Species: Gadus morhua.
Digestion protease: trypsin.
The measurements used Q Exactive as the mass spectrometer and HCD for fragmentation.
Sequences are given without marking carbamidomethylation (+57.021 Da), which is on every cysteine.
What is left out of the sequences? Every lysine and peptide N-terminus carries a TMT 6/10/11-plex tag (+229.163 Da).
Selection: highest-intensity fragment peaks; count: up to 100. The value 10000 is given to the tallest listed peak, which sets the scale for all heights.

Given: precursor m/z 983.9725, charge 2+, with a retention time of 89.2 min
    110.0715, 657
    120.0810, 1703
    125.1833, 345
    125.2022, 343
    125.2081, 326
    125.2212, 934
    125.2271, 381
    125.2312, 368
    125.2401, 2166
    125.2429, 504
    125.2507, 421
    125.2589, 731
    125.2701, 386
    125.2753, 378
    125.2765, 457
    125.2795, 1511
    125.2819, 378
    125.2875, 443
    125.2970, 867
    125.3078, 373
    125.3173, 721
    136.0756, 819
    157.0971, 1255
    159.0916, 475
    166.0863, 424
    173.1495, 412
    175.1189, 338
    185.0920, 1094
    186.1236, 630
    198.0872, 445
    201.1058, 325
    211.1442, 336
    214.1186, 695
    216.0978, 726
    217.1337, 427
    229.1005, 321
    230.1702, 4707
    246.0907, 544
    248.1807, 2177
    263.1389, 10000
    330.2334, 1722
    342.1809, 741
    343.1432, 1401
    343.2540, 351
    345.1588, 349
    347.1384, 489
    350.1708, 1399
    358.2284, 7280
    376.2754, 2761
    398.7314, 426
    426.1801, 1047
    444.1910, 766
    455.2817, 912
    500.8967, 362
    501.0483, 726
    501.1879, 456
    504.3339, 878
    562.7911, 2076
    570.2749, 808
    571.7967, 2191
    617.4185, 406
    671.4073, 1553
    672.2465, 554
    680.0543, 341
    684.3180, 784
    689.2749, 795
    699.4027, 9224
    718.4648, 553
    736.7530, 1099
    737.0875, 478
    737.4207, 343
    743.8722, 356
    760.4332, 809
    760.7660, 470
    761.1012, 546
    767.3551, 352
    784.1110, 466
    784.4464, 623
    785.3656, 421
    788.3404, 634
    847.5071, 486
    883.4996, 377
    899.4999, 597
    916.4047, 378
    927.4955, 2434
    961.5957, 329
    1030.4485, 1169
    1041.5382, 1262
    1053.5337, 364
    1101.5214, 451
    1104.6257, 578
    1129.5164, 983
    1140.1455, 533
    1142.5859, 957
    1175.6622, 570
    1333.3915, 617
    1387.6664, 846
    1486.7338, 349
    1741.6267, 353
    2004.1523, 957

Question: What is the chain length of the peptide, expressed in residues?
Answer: The peptide is 15 residues long.

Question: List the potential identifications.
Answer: QPPFPMNTMNVMSPF
Confidence: almost certain, 99%
Could also be: none found

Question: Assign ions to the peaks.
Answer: 166.0863: y1, 263.1389: y2, 350.1708: y3, 358.2284: b1, 455.2817: b2, 699.4027: b4, 927.4955: b6, 1041.5382: b7, 1142.5859: b8, 1387.6664: b10, 1486.7338: b11, 330.2334: a1, 671.4073: a4, 899.4999: a6, 342.1809: int(PPF), 343.1432: int(PMN), 345.1588: int(MNV), 347.1384: int(MNT), 444.1910: int(PMNT), 570.2749: int(PPFPM), 684.3180: int(PPFPMN), 689.2749: int(PMNTMN), 120.0810: immonium F, 230.1702: whole tag

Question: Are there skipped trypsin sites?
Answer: No missed cleavages.

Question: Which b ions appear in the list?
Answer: b1, b2, b4, b6, b7, b8, b10 and b11.

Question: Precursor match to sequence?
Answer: The deviation from the calculated m/z of 983.9750 is -2.5 ppm.